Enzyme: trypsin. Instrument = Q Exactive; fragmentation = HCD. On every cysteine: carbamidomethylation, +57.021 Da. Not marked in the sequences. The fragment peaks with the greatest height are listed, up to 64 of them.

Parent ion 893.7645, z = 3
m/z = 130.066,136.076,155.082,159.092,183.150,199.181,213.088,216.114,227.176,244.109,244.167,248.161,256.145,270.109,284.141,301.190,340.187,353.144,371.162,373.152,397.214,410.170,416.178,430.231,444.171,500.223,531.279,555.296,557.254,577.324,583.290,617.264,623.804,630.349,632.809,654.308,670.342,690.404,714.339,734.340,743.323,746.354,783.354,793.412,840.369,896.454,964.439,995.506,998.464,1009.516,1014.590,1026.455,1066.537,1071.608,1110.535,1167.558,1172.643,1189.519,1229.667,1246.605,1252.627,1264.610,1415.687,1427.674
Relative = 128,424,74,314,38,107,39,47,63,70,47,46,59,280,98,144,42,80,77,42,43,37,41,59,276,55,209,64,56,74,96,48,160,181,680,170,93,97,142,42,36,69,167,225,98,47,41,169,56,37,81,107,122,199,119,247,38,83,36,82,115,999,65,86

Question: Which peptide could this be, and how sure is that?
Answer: ILPWCPIEGWYPGDTTYVTEGPK (secure, 99%)

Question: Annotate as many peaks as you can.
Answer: imm. Y (136.076); PG internal (155.082); imm. W (159.092); a2 (199.181); GW-CO internal (216.114); b2 (227.176); GW internal (244.109); y2 (244.167); PW-CO internal (256.145); PGD internal (270.109); PW internal (284.141); y3 (301.190); PIE internal (340.187); EGW internal (373.152); y7(2+) (397.214); y4 (430.231); PWC internal (444.171); CPIE internal (500.223); y5 (531.279); LPWC internal (557.254); PIEGW internal (583.290); y12-H2O(2+) (623.804); y6 (630.349); y12(2+) (632.809); PWCPI internal (654.308); b5 (670.342); y13(2+) (714.339); PIEGWY internal (746.354); PWCPIE internal (783.354); y7 (793.412); y9 (995.506); b8 (1009.516); b9 (1066.537); y10 (1110.535); y11 (1167.558); y12-H2O (1246.605); b10 (1252.627); y12 (1264.610); b11 (1415.687); y13 (1427.674)

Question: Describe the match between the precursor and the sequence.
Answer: Referenced to the computed m/z of 893.7648, the error is -0.4 ppm.

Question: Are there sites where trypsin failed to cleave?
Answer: The peptide contains none.